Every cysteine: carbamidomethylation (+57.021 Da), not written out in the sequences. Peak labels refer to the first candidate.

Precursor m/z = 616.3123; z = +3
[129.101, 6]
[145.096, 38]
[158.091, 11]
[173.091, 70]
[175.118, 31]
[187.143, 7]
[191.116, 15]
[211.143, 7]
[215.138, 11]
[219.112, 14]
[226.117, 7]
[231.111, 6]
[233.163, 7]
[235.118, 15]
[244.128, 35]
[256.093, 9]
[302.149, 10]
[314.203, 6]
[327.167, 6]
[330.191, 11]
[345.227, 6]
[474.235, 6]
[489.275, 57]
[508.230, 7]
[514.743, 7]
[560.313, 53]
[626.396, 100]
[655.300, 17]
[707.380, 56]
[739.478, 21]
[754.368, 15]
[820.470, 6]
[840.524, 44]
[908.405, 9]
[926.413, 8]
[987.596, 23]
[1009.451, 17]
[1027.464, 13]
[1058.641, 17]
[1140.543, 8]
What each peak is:
y1-NH3: 158.091
y1: 175.118
internal TL-CO: 187.143
internal FA-CO: 191.116
internal PI: 211.143
internal TL: 215.138
internal FA: 219.112
b2: 235.118
b3-H2O: 330.191
y3: 345.227
y5: 489.275
b4: 508.230
y6: 560.313
b5: 655.300
y7: 707.380
b6: 754.368
y8: 820.470
b8-H2O: 908.405
b8: 926.413
b9-H2O: 1009.451
b9: 1027.464
b10: 1140.543
Peptide: HPICFVGDTLFAGSIGR (secure)
Modifications: only the fixed ones; Mass error: -2.4 ppm; Matched intensity: 49%; Bonds covered: 11 of 16; From protein: Putative Hydrolase with N-terminal DNA-binding domain (NITMOv2_4601, A0A0K2GJ50); Order not shown by the fragments: H1-P2, I3-C4, G7-D8, G13-S14, I15-G16
Likely co-fragmented peptide: TAAFTLPLLQR [z=2] - b2 173.091, b3 244.128, y5 626.396, y6 739.478, y7 840.524, y8 987.596

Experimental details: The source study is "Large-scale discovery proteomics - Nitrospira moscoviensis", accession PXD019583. Species of origin: Nitrospira moscoviensis. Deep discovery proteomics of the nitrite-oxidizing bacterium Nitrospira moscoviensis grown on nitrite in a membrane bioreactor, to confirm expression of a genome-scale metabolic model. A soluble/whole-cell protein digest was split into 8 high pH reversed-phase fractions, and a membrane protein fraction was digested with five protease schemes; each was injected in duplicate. Recorded for this sample: run type: fraction series; strain: M-1; genome: NZ_CP011801.1; material: cells; medium: NOB mineral salts medium with nitrite; setting: membrane bioreactor, steady state; extract: soluble protein fraction, high pH reversed-phase fractionated; fraction: high pH fraction 8. Digestion: trypsin. Mass spectrometer: Q Exactive.